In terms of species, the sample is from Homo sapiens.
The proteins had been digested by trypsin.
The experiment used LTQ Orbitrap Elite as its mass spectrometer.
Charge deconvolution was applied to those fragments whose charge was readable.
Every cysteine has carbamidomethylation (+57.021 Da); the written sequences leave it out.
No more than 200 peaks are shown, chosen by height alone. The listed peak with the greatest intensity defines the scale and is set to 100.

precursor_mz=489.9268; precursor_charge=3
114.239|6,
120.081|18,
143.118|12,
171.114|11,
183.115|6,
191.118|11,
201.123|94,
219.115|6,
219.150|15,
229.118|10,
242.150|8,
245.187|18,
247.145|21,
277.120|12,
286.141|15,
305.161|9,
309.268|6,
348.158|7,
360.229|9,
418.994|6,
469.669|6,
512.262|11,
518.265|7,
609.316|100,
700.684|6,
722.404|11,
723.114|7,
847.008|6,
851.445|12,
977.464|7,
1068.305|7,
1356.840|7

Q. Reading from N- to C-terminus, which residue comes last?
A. K, that is, lysine.

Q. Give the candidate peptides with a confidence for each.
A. DLGLAFEIPPHMK (firm, 99%)

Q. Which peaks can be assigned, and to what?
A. 512.26 -> y4, 609.32 -> y5, 305.16 -> y5^2, 722.40 -> y6, 851.45 -> y7, 229.12 -> b2, 286.14 -> b3, 201.12 -> a2, 143.12 -> internal LG-28, 171.11 -> internal LG, 242.15 -> internal GLA, 277.12 -> internal FE, 348.16 -> internal AFE, 120.08 -> immonium F

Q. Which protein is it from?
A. ATP-dependent RNA helicase DDX1 (DDX1, Q92499), residues 211 to 223.